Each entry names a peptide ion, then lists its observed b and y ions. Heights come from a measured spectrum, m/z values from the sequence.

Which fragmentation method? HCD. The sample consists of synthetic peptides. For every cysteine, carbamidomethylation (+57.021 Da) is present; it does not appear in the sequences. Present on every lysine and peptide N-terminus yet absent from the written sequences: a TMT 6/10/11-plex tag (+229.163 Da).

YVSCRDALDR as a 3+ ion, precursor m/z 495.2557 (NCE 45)
- 1081.530 <2%> b7
- 1010.493 <3%> b6
- 739.365 <4%> b4
- 655.324 <2%> b9^2
- 597.811 <1%> b8^2
- 589.294 <17%> y5
- 579.334 <16%> b3
- 541.269 <5%> b7^2
- 505.750 <23%> b6^2
- 496.733 <2%> y8^2
- 492.302 <29%> b2
- 474.267 <34%> y4
- 448.237 <3%> b5^2
- 403.230 <10%> y3
- 393.234 <54%> b1
- 373.201 <1%> y6^2
- 290.146 <9%> y2
- 175.119 <100%> y1

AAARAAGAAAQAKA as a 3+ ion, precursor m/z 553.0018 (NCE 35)
- 1210.685 <9%> b12
- 1139.648 <11%> b11
- 1058.616 <10%> y10
- 1011.590 <10%> b10
- 987.578 <7%> y9
- 940.553 <11%> b9
- 916.541 <12%> y8
- 869.515 <5%> b8
- 859.520 <7%> y7
- 788.483 <27%> y6
- 717.446 <49%> y5
- 678.899 <23%> y13^2
- 646.409 <57%> y4
- 643.381 <8%> y12^2
- 605.846 <38%> b12^2
- 570.328 <75%> b11^2
- 518.350 <100%> y3
- 506.298 <39%> b10^2
- 470.780 <40%> b9^2
- 447.313 <69%> y2
- 443.282 <11%> b3
- 435.261 <22%> b8^2
- 399.743 <10%> b7^2
- 372.244 <11%> b2
- 371.232 <8%> b6^2
- 359.226 <6%> y5^2
- 335.714 <9%> b5^2
- 323.708 <5%> y4^2
- 301.207 <15%> b1
- 300.195 <38%> b4^2

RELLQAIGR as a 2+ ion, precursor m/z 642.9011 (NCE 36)
- 1110.683 <91%> b8
- 1053.662 <29%> b7
- 940.578 <47%> b6
- 899.531 <100%> y8
- 869.541 <28%> b5
- 770.488 <57%> y7
- 741.482 <14%> b4
- 657.404 <16%> y6
- 555.845 <34%> b8^2
- 544.320 <15%> y5
- 527.335 <39%> b7^2
- 515.314 <15%> b2
- 470.793 <69%> b6^2
- 435.274 <45%> b5^2
- 416.262 <9%> y4
- 386.271 <37%> b1
- 232.140 <22%> y2
- 175.119 <91%> y1

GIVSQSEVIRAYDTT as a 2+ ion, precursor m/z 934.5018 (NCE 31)
- 1581.812 <1%> y14
- 1468.728 <5%> y13
- 1369.659 <6%> y12
- 1282.627 <2%> y11
- 1154.569 <3%> y10
- 1142.662 <3%> b9
- 1029.578 <6%> b8
- 938.494 <4%> y8
- 930.509 <9%> b7
- 874.973 <10%> b14^2
- 839.426 <2%> y7
- 824.449 <100%> b13^2
- 801.467 <3%> b6
- 766.935 <6%> b12^2
- 726.342 <3%> y6
- 714.435 <5%> b5
- 685.404 <3%> b11^2
- 649.885 <10%> b10^2
- 586.376 <6%> b4
- 499.344 <16%> b3
- 400.276 <20%> b2
- 287.192 <9%> b1
- 221.113 <1%> y2

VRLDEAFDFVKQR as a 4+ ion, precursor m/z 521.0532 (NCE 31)
- 798.933 <1%> y11^2
- 742.391 <3%> y10^2
- 684.877 <34%> y9^2
- 661.851 <10%> b9^2
- 636.365 <13%> b12^3
- 620.356 <15%> y8^2
- 593.678 <16%> b11^3
- 588.317 <94%> b8^2
- 584.837 <15%> y7^2
- 530.803 <4%> b7^2
- 511.303 <12%> y6^2
- 457.269 <3%> b6^2
- 453.790 <100%> y5^2
- 421.750 <9%> b5^2
- 380.256 <1%> y4^2
- 357.229 <66%> b4^2
- 243.174 <4%> b2^2
- 175.119 <10%> y1